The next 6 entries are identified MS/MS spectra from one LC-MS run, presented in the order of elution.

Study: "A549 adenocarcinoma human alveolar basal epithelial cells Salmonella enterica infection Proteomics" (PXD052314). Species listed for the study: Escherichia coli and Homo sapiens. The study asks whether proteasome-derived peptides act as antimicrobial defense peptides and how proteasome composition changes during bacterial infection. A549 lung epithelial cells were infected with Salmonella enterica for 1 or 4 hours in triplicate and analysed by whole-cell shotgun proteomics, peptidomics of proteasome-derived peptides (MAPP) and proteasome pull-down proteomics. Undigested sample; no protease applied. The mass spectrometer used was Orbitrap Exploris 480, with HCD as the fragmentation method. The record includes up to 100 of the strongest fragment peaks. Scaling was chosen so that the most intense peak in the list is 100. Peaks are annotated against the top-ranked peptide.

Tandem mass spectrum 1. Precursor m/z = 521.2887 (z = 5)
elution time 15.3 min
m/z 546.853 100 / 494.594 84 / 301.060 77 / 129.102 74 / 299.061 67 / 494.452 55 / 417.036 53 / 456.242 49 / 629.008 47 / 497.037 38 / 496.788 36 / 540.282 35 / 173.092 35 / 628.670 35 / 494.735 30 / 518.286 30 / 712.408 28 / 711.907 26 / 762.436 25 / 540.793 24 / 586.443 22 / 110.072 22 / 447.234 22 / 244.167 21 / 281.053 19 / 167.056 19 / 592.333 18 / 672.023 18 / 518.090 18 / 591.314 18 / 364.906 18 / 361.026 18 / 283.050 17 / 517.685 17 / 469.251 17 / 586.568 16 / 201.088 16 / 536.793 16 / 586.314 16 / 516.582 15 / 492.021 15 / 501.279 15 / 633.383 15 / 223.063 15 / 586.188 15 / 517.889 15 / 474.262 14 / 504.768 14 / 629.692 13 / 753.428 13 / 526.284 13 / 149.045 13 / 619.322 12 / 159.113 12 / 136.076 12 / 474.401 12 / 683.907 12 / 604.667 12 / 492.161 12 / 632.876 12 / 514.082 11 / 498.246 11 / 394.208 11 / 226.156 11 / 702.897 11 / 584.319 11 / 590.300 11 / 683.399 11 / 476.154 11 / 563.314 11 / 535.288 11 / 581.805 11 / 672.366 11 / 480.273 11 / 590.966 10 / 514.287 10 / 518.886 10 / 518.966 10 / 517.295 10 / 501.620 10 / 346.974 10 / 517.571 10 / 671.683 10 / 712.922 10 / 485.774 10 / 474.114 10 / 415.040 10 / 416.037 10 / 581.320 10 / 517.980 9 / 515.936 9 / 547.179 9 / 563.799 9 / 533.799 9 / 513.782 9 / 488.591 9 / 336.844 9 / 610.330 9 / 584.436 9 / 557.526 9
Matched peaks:
- 546.85: y9²⁺
- 364.91: y9³⁺
- 632.88: y11²⁺ +GD
- 683.40: y12²⁺ +T
- 711.91: y13²⁺ +G
- 762.44: y14²⁺ +T
- 456.24: b7²⁺
- 504.77: b8²⁺ +P
- 336.84: b8³⁺
- 540.28: b9²⁺ +A
- 394.21: b10³⁺ +T
- 619.32: b11²⁺ +G
- 702.90: y13-H2O²⁺
- 753.43: y14-H2O²⁺
- 447.23: b7-H2O²⁺
- 581.81: b10-H2O²⁺
- 517.69: p-H2O⁵⁺
- 517.89: p-NH3⁵⁺
- 518.09: p-NH3⁵⁺+i
- 518.29: p-NH3⁵⁺+2i
- 633.38: y11²⁺+i
- 683.91: y12²⁺+i
- 712.41: y13²⁺+i
Assignment: RRPKEEDPATGTGDPPRKKPTRL [good, 90%]
Formula: C110H188N38O35; Monoisotopic mass: 2601.4099 Da; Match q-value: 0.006; Order taken from the database: R1-D7, G13-D14, P15-L23

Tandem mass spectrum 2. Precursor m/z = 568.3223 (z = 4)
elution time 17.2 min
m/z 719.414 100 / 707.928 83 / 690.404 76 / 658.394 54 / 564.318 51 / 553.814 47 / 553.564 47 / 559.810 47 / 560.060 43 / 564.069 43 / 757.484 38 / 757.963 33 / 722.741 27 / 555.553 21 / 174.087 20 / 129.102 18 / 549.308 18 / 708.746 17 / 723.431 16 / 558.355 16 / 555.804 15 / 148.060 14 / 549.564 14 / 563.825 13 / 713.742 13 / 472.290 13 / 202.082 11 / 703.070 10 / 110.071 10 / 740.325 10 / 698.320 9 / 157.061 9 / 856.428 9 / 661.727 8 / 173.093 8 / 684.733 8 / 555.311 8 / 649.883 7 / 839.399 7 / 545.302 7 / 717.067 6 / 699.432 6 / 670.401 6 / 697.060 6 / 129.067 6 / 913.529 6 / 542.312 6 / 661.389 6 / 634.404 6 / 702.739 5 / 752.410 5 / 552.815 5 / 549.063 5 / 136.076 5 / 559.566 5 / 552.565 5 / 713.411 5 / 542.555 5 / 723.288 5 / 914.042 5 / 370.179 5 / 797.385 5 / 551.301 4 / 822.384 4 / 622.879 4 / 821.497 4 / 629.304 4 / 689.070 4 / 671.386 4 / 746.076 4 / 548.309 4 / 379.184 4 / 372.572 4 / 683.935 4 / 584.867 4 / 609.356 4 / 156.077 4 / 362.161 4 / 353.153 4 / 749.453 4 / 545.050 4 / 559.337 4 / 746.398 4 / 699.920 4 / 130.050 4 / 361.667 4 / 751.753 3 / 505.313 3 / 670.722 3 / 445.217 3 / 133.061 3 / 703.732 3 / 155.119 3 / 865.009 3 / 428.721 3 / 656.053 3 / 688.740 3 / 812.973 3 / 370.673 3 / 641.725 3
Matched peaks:
- 148.06: y1 +E
- 558.36: y9²⁺
- 372.57: y9³⁺
- 622.88: y10²⁺ +E
- 658.39: y11²⁺ +A
- 707.93: y12²⁺ +V
- 472.29: y12³⁺
- 505.31: y13³⁺ +V
- 821.50: y14²⁺ +Q
- 865.01: y15²⁺ +S
- 913.53: y16²⁺ +P
- 609.36: y16³⁺
- 661.39: y17³⁺ +R
- 690.40: y18³⁺ +S
- 719.41: y19³⁺ +S
- 202.08: b2 +NS
- 445.22: b4 +SR
- 629.30: b6 +PS
- 379.18: b7²⁺ +Q
- 856.43: b8 +V
- 428.72: b8²⁺
- 130.05: y1-H2O
- 649.88: y11-NH3²⁺
- 812.97: y14-NH3²⁺
- 740.33: b7-NH3
- 370.18: b7-H2O²⁺
- 370.67: b7-NH3²⁺
- 839.40: b8-NH3
- 174.09: a2
- 563.83: p-H2O⁴⁺
- 564.07: p-NH3⁴⁺
- 564.32: p-NH3⁴⁺+i
- 661.73: y17³⁺+i
Assignment: NSSRPSQVVAETRKRKGLKE [firm, 99%]
Formula: C94H168N34O31; Monoisotopic mass: 2269.2615 Da; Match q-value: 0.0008; Order taken from the database: T12-K19

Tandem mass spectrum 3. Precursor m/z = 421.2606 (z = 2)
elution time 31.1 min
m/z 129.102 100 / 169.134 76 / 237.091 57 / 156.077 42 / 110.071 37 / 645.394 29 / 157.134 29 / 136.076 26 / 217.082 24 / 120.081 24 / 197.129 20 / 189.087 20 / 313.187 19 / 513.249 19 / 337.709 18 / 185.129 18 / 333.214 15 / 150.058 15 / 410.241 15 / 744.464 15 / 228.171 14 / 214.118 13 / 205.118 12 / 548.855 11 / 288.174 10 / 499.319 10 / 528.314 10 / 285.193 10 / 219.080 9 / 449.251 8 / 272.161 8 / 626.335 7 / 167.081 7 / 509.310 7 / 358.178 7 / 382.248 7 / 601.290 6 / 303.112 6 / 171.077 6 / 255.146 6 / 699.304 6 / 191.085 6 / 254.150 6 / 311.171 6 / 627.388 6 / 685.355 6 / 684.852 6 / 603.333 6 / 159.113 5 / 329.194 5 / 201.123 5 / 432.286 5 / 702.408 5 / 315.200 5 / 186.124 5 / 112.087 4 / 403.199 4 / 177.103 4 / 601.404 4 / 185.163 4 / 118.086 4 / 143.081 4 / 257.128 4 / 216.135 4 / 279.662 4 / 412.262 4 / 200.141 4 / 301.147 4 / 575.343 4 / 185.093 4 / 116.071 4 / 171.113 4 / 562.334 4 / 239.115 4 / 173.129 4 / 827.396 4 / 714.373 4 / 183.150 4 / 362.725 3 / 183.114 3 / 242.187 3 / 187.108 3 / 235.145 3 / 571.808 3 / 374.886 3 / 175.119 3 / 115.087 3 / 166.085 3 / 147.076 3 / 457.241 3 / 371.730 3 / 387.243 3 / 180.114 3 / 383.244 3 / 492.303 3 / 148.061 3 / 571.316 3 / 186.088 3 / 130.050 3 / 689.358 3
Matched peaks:
- 118.09: y1 +V
- 205.12: y2 +S
- 333.21: y3 +K
- 432.29: y4 +V
- 645.39: y7 +GGV
- 744.46: y8 +V
- 197.13: b2 +PV
- 254.15: b3 +G
- 311.17: b4 +G
- 410.24: b5 +V
- 509.31: b6 +V
- 362.73: b8²⁺ +KS
- 187.11: y2-H2O
- 315.20: y3-H2O
- 627.39: y7-H2O
- 169.13: a2
- 382.25: a5
- 214.12: internal VGG
- 313.19: internal VGGV
Assignment: PVGGVVKSV [firm, 99%]
Formula: C38H68N10O11; Monoisotopic mass: 840.5069 Da; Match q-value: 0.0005; Order taken from the database: none

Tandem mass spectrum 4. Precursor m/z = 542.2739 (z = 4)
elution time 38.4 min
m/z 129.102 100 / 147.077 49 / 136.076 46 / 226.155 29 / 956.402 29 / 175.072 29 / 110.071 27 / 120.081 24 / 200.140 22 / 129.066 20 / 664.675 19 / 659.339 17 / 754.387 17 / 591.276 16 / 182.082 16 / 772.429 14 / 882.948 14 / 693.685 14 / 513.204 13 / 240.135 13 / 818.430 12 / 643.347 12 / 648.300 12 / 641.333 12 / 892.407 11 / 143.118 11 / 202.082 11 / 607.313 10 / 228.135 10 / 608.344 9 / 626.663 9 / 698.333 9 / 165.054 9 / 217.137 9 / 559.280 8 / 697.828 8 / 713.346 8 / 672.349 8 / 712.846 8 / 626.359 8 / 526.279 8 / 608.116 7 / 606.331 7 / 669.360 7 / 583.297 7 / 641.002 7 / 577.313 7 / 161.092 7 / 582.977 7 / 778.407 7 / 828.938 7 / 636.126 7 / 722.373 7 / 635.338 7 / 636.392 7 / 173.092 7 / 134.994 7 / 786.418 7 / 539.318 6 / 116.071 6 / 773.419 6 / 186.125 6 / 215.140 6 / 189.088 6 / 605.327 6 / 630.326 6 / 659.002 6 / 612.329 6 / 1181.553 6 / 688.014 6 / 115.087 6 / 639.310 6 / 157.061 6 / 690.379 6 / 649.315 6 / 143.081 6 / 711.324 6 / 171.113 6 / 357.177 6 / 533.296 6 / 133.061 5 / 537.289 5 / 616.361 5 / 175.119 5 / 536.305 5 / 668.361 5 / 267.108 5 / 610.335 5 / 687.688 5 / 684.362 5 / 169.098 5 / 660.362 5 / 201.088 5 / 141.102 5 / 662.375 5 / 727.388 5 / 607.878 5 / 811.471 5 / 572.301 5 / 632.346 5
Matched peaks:
- 182.08: y1 +Y
- 513.20: y4 +PSM[Oxidation]
- 956.40: y8
- 1181.55: y10 +PK
- 591.28: y10²⁺
- 648.30: y11²⁺ +N
- 697.83: y12²⁺ +V
- 754.39: y13²⁺ +I
- 818.43: y14²⁺ +K
- 882.95: y15²⁺ +E
- 626.66: y16³⁺ +L
- 664.68: y17³⁺ +N
- 693.69: y18³⁺ +S
- 175.07: b2 +SS
- 659.34: b6
- 772.43: b7 +I
- 892.41: y8-CH4SO
- 559.28: y10-CH4SO²⁺
- 157.06: b2-H2O
- 641.33: b6-H2O
- 147.08: a2
- 526.28: p-CH4SO⁴⁺
- 357.18: internal NLE
- 669.36: internal PKGEEK
- 136.08: immonium Y
- 698.33: y12²⁺+i
Assignment: SSNLEKIVNPKGEEKPSM[Oxidation]Y [firm, 99%]
Formula: C93H152N24O33S; Monoisotopic mass: 2165.0674 Da; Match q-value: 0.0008; Order taken from the database: P10-K11, G12-K15, P16-M18

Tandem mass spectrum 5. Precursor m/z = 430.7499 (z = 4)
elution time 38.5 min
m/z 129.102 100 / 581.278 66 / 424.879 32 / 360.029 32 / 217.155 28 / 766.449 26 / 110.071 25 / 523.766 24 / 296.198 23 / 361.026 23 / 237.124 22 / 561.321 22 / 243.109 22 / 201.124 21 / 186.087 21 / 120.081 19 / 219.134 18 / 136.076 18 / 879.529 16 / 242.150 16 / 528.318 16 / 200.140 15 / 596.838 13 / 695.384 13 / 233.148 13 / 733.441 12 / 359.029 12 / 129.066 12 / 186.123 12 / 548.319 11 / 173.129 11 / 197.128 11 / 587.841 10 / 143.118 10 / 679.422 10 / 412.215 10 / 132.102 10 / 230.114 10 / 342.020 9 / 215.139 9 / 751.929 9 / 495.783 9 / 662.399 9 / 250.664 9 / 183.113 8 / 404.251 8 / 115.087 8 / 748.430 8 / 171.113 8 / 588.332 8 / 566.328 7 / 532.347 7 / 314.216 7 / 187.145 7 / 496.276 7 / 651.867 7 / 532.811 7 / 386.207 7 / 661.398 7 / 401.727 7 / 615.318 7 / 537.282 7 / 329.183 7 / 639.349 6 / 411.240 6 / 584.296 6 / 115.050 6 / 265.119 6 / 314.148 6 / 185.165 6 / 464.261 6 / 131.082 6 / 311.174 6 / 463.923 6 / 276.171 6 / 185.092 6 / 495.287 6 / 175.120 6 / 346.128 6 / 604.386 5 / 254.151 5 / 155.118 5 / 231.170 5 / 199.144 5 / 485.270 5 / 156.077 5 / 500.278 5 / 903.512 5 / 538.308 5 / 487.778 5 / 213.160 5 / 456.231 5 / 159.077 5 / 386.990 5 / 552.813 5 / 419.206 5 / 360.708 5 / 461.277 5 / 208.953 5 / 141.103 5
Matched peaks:
- 132.10: y1 +L
- 219.13: y2 +S
- 404.25: y4 +GK
- 532.35: y5 +K
- 679.42: y6 +F
- 766.45: y7 +S
- 879.53: y8 +L
- 532.81: y10²⁺ +GQ
- 561.32: y11²⁺ +G
- 596.84: y12²⁺ +A
- 200.14: b2 +AK
- 528.32: b5 +TQV
- 201.12: y2-H2O
- 661.40: y6-H2O
- 748.43: y7-H2O
- 495.29: y9-H2O²⁺
- 495.78: y9-NH3²⁺
- 552.81: y11-NH3²⁺
- 587.84: y12-H2O²⁺
- 588.33: y12-NH3²⁺
- 751.93: y15-H2O²⁺
- 183.11: b2-NH3
- 411.24: b4-H2O
- 412.22: b4-NH3
- 639.35: b7-NH3
- 695.38: b8-H2O
- 186.09: internal AGG
- 243.11: internal GGQ
- 311.17: internal TQV-H2O
- 314.15: internal AGGQ
- 329.18: internal TQV
- 386.21: internal GQLS
- 120.08: immonium F
Assignment: AKTQVAGGQLSFKGKSL [firm, 99%]
Formula: C76H130N22O23; Monoisotopic mass: 1718.9679 Da; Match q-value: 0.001; Order taken from the database: A1-K2, T3-V5, G8-Q9, G14-K15

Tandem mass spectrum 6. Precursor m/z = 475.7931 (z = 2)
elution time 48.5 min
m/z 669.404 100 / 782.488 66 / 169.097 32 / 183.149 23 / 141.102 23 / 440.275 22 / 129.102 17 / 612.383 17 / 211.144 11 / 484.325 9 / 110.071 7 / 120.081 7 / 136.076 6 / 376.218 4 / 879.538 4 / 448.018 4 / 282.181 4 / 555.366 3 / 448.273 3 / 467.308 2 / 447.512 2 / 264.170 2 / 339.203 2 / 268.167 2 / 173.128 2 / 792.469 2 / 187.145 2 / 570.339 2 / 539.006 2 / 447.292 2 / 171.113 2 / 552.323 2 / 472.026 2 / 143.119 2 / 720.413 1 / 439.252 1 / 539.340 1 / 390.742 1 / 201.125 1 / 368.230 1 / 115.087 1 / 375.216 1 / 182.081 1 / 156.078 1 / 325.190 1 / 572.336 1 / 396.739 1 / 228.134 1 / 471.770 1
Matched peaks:
- 484.33: y4
- 555.37: y5 +A
- 612.38: y6 +G
- 669.40: y7 +G
- 782.49: y8 +L
- 879.54: y9 +P
- 440.28: y9²⁺
- 169.10: b2 +AP
- 282.18: b3 +L
- 339.20: b4 +G
- 720.41: b8
- 264.17: b3-H2O
- 141.10: a2
- 143.12: internal LG-CO
- 171.11: internal LG
- 183.15: internal PL-CO
- 211.14: internal PL
- 228.13: internal LGG
- 268.17: internal PLG
- 325.19: internal PLGG
Assignment: APLGGAPRLV [firm, 99%]
Formula: C43H75N13O11; Monoisotopic mass: 949.5709 Da; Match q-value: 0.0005; Order taken from the database: P7-R8, L9-V10